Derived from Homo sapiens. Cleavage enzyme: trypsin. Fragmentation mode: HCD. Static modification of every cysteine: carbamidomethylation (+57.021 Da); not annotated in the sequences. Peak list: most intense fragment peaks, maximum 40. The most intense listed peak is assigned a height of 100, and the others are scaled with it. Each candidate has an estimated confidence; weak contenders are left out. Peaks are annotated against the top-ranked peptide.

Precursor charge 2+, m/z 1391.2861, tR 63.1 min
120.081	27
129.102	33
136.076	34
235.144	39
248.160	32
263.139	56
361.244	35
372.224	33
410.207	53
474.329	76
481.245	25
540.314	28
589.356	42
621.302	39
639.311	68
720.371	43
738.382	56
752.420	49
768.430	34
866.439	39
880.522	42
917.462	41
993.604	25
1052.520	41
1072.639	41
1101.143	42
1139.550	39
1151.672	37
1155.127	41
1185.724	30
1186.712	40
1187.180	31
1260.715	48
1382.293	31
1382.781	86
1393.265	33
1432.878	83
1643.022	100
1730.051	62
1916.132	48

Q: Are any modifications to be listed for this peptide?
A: Modifications to report: none.

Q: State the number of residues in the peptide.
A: The peptide is 24 residues long.

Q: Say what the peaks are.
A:
m/z 248.160: y2 +TK
m/z 361.244: y3 +L
m/z 474.329: y4 +I
m/z 589.356: y5 +D
m/z 752.420: y6 +Y
m/z 880.522: y7 +K
m/z 993.604: y8 +I
m/z 1432.878: y12
m/z 1643.022: y14 +PI
m/z 1730.051: y15 +S
m/z 1916.132: y16 +W
m/z 263.139: b2 +YV
m/z 410.207: b3 +F
m/z 481.245: b4 +A
m/z 639.311: b6 +TG
m/z 738.382: b7 +V
m/z 866.439: b8 +Q
m/z 1052.520: b9 +W
m/z 1139.550: b10 +S
m/z 129.102: y1-H2O
m/z 621.302: b6-H2O
m/z 720.371: b7-H2O
m/z 235.144: a2
m/z 1382.781: p-NH3^2
m/z 120.081: imm F
m/z 136.076: imm Y

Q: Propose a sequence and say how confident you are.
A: YVFATGVQWSPIPTKIIKYDILTK
Confidence: 99%

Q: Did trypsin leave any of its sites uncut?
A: The number of missed sites is 2: after K15 and K18.

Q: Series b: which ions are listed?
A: b2, b3, b4, b6, b7, b8, b9 and b10.